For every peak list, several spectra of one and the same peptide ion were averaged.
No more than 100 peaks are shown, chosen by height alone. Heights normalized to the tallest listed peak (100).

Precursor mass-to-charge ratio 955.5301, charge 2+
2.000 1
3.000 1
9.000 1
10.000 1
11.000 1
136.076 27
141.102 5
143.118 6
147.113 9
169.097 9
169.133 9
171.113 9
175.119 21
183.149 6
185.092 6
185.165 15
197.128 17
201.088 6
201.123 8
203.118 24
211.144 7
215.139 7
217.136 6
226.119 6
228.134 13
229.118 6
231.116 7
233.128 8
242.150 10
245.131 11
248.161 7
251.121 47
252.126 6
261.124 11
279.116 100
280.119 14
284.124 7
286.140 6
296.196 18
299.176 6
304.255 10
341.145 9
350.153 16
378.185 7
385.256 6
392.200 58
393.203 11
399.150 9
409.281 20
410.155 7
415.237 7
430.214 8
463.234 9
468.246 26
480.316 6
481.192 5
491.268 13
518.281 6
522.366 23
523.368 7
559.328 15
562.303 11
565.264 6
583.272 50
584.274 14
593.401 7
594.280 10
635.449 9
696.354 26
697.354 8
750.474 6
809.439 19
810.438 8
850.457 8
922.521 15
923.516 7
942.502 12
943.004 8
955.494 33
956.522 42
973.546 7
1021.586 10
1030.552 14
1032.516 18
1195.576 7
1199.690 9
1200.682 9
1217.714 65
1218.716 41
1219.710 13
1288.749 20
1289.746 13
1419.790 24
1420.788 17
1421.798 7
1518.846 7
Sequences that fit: {"FMLVMAPVVLLIN[Deamidated]GYTK": "very high, 99%"}
Modifications: deamidation on N13
Formula: C91H148N18O22S2
Calculated monoisotopic mass: 1909.0457 Da
Bonds covered: 13 of 16
Protein match: Magnesium-transporting ATPase, P-type 1 (mgtA, P0ABB8)
Residues: 295-311
Assignments:
immonium Y 136.076
int. AP-CO 141.102
y1+ 147.113
int. AP 169.097
int. PV-CO 169.133
int. PV 197.128
int. IN[Deamidated]-CO 201.123
int. VM-CO 203.118
int. ML-CO 217.136
int. IN[Deamidated] 229.118
int. VM 231.116
int. ML 245.131
y2+ 248.161
a2+ 251.121
a2+ M+1 252.126
b2+ 279.116
b2+ M+1 280.119
int. IN[Deamidated]G 286.140
int. PVV 296.196
b3+ 392.200
b3+ M+1 393.203
int. PVVL 409.281
int. LVMA 415.237
y4+ 468.246
b4+ 491.268
int. PVVLL 522.366
int. PVVLL M+1 523.368
y5-H2O+ 565.264
y5+ 583.272
y5+ M+1 584.274
int. PVVLLI 635.449
y6+ 696.354
y6+ M+1 697.354
y7+ 809.439
y7+ M+1 810.438
y8+ 922.521
y8+ M+1 923.516
y9+ 1021.586
y11-NH3+ 1200.682
y11+ 1217.714
y11+ M+1 1218.716
y11+ M+2 1219.710
y12+ 1288.749
y12+ M+1 1289.746
y13+ 1419.790
y13+ M+1 1420.788
y13+ M+2 1421.798
y14+ 1518.846

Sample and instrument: The sample was sourced from Escherichia coli. The method of fragmentation was HCD.